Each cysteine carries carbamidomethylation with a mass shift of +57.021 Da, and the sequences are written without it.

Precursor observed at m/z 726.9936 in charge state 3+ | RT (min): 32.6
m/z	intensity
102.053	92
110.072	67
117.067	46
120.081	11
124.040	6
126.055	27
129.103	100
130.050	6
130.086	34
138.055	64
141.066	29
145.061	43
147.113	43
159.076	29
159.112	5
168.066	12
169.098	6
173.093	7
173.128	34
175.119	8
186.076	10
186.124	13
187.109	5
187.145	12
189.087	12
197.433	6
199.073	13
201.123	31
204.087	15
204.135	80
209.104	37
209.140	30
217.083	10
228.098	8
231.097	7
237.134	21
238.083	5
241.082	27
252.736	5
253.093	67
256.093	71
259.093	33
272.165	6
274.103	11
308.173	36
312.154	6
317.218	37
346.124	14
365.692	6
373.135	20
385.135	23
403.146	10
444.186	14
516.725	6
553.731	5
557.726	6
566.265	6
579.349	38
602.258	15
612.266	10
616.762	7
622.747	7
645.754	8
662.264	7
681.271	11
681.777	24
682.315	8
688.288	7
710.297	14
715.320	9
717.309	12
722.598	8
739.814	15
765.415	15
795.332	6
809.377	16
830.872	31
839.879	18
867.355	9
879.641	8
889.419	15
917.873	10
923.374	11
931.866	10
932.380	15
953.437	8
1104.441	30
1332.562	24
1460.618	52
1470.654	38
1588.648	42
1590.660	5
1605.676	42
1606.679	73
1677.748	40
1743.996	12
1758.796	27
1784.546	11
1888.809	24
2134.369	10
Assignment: GSEEVAHVASVSANNDQEIGK + a calcium ion in place of two protons (+37.947 Da) (site open) [probable]
Fragment ions: 129.103 y1-H2O | 204.135 y2 | 256.093 b3-H2O | 110.072 imm. H | 117.067 a2 | 147.113 y1 | 145.061 b2 | 1677.748 y16 | 317.218 y3 | 308.173 internal VAH | 130.086 y1-NH3 | 830.872 y16-NH3²⁺ | 1758.796 y17-H2O | 1888.809 y18-NH3 | 385.135 b4-H2O | 809.377 b8 | 346.124 internal SEE | 710.297 b7 | 186.124 y2-H2O | 923.374 b18-NH3²⁺ | 274.103 b3 | 403.146 b4 | 931.866 b18²⁺ | 867.355 b17²⁺ | 953.437 y18²⁺ | 682.315 a7 | 187.109 y2-NH3 | 159.112 y3²⁺

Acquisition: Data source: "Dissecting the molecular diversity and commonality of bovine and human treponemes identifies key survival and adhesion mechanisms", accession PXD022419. Experimental condition: material: cell pellet. Enzyme: trypsin. MS/MS acquired on Q Exactive.